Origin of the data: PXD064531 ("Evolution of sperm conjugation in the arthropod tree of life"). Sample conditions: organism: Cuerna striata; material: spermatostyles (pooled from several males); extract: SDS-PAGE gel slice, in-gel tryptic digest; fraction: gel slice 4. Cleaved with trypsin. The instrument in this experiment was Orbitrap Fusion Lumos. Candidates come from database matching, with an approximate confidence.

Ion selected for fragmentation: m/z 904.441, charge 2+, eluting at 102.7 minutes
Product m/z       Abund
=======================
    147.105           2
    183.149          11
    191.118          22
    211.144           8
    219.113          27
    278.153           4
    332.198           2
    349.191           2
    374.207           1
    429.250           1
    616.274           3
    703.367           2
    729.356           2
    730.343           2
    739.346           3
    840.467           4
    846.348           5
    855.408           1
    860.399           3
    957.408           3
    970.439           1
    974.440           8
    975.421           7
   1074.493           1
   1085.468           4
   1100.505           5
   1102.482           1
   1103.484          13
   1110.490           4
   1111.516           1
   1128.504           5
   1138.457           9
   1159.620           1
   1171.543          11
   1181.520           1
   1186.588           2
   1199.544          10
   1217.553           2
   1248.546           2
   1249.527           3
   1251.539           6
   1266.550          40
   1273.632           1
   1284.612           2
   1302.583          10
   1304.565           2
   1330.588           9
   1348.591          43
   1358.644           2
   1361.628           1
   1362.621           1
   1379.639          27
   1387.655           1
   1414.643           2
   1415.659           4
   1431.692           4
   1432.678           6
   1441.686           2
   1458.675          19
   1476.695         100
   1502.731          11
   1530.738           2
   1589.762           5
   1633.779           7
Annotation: none made
Candidate sequences: no confident match
Measured neutral mass: 1806.867 Da